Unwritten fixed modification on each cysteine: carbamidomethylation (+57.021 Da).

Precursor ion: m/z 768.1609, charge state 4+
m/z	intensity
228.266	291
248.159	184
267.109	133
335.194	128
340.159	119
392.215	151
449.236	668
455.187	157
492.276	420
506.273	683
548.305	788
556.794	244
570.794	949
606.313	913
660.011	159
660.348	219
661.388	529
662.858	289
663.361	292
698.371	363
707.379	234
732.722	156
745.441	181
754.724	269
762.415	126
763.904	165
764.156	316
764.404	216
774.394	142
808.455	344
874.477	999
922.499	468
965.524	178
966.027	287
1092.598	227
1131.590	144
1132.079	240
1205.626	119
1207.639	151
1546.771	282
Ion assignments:
y2: 248.159
y3: 335.194
y4: 392.215
y5: 449.236
y6: 548.305
y7: 661.388
y8: 808.455
y9: 922.499
y11: 1092.598
y12: 1207.639
y15: 1546.771
y19++: 965.524
y21+++: 732.722
b6: 745.441
b7: 874.477
b8++: 506.273
b9++: 570.794
b10++: 606.313
b11++: 662.858
b12++: 698.371
b13++: 762.415
b17+++: 660.011
b20++: 1131.590
b20+++: 754.724
precursor-NH3++++: 763.904
int. EH: 267.109
int. PNQ: 340.159
int. PNQD: 455.187
b17+++ isotope: 660.348
b11++ isotope: 663.361
precursor-NH3++++ isotope: 764.156
precursor-NH3++++ 2nd isotope: 764.404
y19++ isotope: 966.027
Ranking: {"INRFTLEHEAIAKPNQDGLNFIVGGSTK": "99%"}
Molecular formula: C136H217N39O42 | Mass error: +3.3 ppm | Intensity explained: 87% | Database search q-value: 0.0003 | Stretches of unproven order: I1-L6, P14-Q16, G18-L19, T27-K28

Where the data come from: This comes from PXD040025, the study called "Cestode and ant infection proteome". The sample originates from Temnothorax nylanderi. The digestion used trypsin. Spectra were acquired by HCD fragmentation; the instrument was Q Exactive HF.